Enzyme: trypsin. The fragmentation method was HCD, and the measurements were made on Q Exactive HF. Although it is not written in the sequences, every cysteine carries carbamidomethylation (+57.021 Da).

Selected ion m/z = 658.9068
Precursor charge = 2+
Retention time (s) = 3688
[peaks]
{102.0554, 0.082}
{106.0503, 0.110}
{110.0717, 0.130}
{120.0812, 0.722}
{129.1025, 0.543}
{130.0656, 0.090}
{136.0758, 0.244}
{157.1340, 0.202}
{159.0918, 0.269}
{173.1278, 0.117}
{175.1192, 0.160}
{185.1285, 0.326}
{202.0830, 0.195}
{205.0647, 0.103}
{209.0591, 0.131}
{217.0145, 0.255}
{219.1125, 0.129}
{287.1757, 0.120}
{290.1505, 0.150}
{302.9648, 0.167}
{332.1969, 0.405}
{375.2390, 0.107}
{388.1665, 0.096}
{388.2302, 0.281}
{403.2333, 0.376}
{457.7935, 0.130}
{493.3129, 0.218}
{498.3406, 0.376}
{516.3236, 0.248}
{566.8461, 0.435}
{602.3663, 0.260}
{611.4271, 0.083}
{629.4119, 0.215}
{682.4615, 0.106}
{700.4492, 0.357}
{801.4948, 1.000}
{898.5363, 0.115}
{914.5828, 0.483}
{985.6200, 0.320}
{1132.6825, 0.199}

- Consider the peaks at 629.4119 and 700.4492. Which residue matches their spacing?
  Observed 71.0373, residue mass 71.0371, matched to alanine (A).

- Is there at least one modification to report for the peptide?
  No, there is none to report.

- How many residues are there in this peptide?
  13 residues.

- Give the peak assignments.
  175.12 is y1 +R, 388.23 is y4 +GVG, 629.41 is y6 +IK, 700.45 is y7 +A, 914.58 is y9 +IT, 457.79 is y9(2+), 985.62 is y10 +A, 493.31 is y10(2+), 1132.68 is y11 +F, 566.85 is y11(2+), 602.37 is y12(2+) +A, 185.13 is b2 +IA, 332.20 is b3 +F, 403.23 is b4 +A, 516.32 is b5 +I, 801.49 is b8 +TAI, 157.13 is a2, 375.24 is a4, 219.11 is AF internal, 290.15 is AFA internal, 120.08 is immonium F

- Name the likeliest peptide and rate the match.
  IAFAITAIKGVGR
Chance of being right: 99%

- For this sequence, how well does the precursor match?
  Error +1.1 ppm vs. calculated m/z 658.9061.

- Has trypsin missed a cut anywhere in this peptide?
  Cleavage did not occur after K9; the total is 1.

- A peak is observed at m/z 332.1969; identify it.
  The signal at m/z 332.1969 is annotated b3: the first 3 residues (IAF), charge 1+.

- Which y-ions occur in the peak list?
  y1, y4, y6, y7, y9, y10, y11 and y12.